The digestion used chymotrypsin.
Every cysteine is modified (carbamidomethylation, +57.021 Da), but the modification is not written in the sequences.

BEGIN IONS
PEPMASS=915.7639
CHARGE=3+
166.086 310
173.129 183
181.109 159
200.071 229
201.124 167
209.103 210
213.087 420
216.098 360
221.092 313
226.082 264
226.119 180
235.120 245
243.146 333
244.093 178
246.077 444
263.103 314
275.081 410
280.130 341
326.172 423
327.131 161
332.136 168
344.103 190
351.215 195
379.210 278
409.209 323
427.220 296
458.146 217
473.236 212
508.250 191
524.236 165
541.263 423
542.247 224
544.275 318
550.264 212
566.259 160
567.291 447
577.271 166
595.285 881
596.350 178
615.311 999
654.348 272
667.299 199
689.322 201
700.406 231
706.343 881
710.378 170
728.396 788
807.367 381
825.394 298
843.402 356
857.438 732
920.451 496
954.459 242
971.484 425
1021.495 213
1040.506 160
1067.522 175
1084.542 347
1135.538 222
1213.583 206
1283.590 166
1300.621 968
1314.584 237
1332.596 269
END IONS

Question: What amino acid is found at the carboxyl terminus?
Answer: Phenylalanine (F).

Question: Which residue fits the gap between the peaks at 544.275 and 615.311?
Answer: Gap 71.036: alanine (A), residue mass 71.037.

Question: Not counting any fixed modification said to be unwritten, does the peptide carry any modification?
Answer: No reportable modification.

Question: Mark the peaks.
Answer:
y(1)	166.086
y(2)	280.130
y(6)	706.343
y(7)	843.402
y(10)	1084.542
y(11)	1213.583
y(12)	1300.621
b(2)	243.146
b(4)	473.236
b(5)	544.275
b(6)	615.311
b(7)	728.396
b(8)	857.438
b(9)	971.484
b(10)^2	566.259
b(12)	1332.596
y(2)-17	263.103
y(6)-17	689.322
y(7)-18	825.394
y(10)-17	1067.522
y(12)-17	1283.590
b(2)-17	226.119
b(7)-18	710.378
b(9)-17	954.459
b(12)-18	1314.584
a(7)	700.406
internal-SI-28	173.129
internal-AH-28	181.109
internal-SI	201.124
internal-AH	209.103
internal-PD	213.087
internal-NT	216.098
internal-EN-18	226.082
internal-HP	235.120
internal-EN	244.093
internal-NC	275.081
internal-PDL	326.172
internal-GLAH	379.210
internal-PDLT	427.220
internal-PDLTN	541.263

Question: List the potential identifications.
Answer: KNTEAALENCNSISEGLAHPDLTNF
ID confidence: 99%
Not ruled out: none

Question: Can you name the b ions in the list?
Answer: b2, b4, b5, b6, b7, b8, b9, b10 and b12.

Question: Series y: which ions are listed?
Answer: y1, y2, y6, y7, y10, y11 and y12.